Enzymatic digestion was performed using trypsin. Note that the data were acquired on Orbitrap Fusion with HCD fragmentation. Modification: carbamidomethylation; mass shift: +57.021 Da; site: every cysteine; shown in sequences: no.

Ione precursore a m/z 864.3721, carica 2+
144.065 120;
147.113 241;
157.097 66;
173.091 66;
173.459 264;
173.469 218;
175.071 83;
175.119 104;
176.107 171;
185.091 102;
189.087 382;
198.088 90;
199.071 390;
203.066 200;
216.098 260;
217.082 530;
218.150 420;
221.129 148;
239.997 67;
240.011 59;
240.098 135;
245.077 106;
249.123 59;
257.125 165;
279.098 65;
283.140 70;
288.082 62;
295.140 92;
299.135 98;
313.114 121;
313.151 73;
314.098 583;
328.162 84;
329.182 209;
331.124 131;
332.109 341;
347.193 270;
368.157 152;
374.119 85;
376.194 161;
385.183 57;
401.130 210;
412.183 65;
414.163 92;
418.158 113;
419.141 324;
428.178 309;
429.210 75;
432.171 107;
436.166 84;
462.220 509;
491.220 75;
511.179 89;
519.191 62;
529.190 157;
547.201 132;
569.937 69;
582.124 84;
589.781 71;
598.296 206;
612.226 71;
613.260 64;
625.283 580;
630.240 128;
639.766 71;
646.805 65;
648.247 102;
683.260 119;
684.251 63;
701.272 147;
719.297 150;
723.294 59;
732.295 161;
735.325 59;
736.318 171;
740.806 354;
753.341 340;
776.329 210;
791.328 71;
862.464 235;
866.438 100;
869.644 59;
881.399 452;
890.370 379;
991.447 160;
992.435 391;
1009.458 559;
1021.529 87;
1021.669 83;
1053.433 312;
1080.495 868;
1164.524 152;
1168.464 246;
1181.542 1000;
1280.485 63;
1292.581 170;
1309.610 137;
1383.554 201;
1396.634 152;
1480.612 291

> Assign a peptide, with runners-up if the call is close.
DTDSQTAQQQYDEAK
Confidence: high
Other contenders: none in contention

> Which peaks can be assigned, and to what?
147.113 (y1); 173.091 (internal TA); 175.071 (internal DS-CO); 189.087 (a2); 198.088 (internal SQ-H2O); 199.071 (b2-H2O); 203.066 (internal DS); 216.098 (internal SQ); 217.082 (b2); 218.150 (y2); 245.077 (internal DE); 257.125 (internal QQ); 279.098 (internal YD); 313.114 (internal DSQ-H2O); 314.098 (b3-H2O); 328.162 (internal AQQ); 329.182 (y3-H2O); 331.124 (internal DSQ); 332.109 (b3); 347.193 (y3); 385.183 (internal QQQ); 401.130 (b4-H2O); 419.141 (b4); 429.210 (internal QTAQ); 432.171 (internal TDSQ); 462.220 (y4); 529.190 (b5-H2O); 547.201 (b5); 625.283 (y5); 630.240 (b6-H2O); 648.247 (b6); 701.272 (b7-H2O); 735.325 (y6-H2O); 736.318 (y6-NH3); 753.341 (y6); 881.399 (y7); 991.447 (y8-H2O); 992.435 (y8-NH3); 1009.458 (y8); 1080.495 (y9); 1164.524 (y10-NH3); 1181.542 (y10); 1292.581 (y11-NH3); 1309.610 (y11); 1396.634 (y12)

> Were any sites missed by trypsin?
Missed sites: 0.

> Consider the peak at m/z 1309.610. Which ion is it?
The peak at m/z 1309.610 comes from y11, that is, the last 11 residues (QTAQQQYDEAK), charge 1+.

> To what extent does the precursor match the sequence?
The mass error is +0.8 ppm, as the calculated m/z is 864.3714.